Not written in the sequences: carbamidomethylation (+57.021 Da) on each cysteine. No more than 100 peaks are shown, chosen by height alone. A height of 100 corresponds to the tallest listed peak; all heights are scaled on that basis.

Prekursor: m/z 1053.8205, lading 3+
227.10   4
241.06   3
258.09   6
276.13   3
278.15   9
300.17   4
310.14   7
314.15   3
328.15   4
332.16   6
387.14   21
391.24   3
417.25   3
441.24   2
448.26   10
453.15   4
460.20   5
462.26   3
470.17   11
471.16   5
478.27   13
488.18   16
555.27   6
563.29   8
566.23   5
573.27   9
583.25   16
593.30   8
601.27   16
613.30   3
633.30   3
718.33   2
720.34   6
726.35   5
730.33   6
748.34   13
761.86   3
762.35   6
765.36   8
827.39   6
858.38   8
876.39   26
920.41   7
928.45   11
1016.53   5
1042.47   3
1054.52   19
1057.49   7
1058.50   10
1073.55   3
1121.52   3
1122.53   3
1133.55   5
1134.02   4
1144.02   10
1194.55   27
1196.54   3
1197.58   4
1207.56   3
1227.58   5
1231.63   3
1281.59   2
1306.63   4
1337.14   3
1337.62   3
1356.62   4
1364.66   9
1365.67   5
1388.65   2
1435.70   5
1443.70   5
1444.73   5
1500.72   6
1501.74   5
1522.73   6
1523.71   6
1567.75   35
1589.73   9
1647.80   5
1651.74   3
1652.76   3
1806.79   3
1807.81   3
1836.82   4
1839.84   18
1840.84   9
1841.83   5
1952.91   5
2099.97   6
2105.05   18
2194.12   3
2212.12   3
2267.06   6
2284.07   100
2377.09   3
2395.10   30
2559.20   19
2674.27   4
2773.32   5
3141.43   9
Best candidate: CPETLFQPSFIGMESAGIHETTYN(+0.98)GIMK - 99%
Monoisotopic mass: 3158.4399 Da | Mass error: -0.1 ppm | Explained intensity: 64% | Bond coverage: 21 of 27 | Order not fixed by the main ion series: C1-P2, P8-S9, G12-E14, G17-I18, M27-K28
Peak assignments: 278.15 -> y2, 391.24 -> y3, 448.26 -> y4, 563.29 -> y5, 726.35 -> y6, 827.39 -> y7, 928.45 -> y8, 1057.49 -> y9, 1194.55 -> y10, 1364.66 -> y12, 1435.70 -> y13, 1522.73 -> y14, 761.86 -> y14²⁺, 1839.84 -> y17, 920.41 -> y17²⁺, 1952.91 -> y18, 2099.97 -> y19, 2284.07 -> y21, 2559.20 -> y23, 2773.32 -> y25, 258.09 -> b2, 387.14 -> b3, 488.18 -> b4, 601.27 -> b5, 748.34 -> b6, 876.39 -> b7, 1207.56 -> b10, 1356.62 -> b24²⁺, 2267.06 -> y21-NH3, 1133.55 -> y21-H2O²⁺, 1134.02 -> y21-NH3²⁺, 2395.10 -> y22-NH3, 1197.58 -> y22-H2O²⁺, 470.17 -> b4-H2O, 583.25 -> b5-H2O, 730.33 -> b6-H2O, 858.38 -> b7-H2O, 1042.47 -> b9-H2O, 573.27 -> a5, 720.34 -> a6, 227.10 -> int(PE), 276.13 -> int(FQ), 310.14 -> int(PET-H2O), 314.15 -> int(PSF-H2O), 328.15 -> int(PET), 332.16 -> int(PSF), 441.24 -> int(PETL), 1840.84 -> y17+i

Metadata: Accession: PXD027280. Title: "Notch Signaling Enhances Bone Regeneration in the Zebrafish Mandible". Material from Danio rerio was analysed. The sample was digested using trypsin. Data were collected on Q Exactive HF. Charge deconvolution was applied to those fragments whose charge was readable.